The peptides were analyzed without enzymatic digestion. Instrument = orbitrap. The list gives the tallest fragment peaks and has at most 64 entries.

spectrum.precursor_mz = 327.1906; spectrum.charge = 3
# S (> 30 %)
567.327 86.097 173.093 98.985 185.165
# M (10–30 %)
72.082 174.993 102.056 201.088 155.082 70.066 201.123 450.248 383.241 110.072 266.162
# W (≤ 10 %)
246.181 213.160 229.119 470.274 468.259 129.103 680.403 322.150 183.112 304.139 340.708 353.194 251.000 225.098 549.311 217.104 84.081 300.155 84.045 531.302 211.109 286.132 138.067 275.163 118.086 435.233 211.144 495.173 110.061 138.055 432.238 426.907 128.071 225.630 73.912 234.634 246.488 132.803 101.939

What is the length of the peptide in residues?
9 amino acid residues.

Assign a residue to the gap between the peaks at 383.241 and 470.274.
With a residue mass of 87.032, serine (S) matches the gap of 87.033.

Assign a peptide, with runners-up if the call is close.
1. AEVLPSHKV | 99%

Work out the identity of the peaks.
70.07 is imm P | 72.08 is imm V | 84.05 is imm E-H2O | 84.08 is imm K-NH3 | 86.10 is imm L/I | 102.06 is imm E | 110.07 is imm H | 118.09 is y1 | 173.09 is a2 | 185.17 is internal VL-CO | 201.09 is b2 | 201.12 is internal EV-CO | 211.11 is internal EV-H2O | 211.14 is internal LP | 213.16 is internal VL | 225.10 is internal SH | 229.12 is internal EV | 246.18 is y2 | 266.16 is internal HK | 275.16 is y5-H2O^2 | 300.16 is b3 | 304.14 is internal PSH-H2O | 322.15 is internal PSH | 340.71 is y6^2 | 353.19 is internal SHK | 383.24 is y3 | 435.23 is internal LPSH | 450.25 is internal PSHK | 470.27 is y4 | 549.31 is y5-H2O | 567.33 is y5 | 680.40 is y6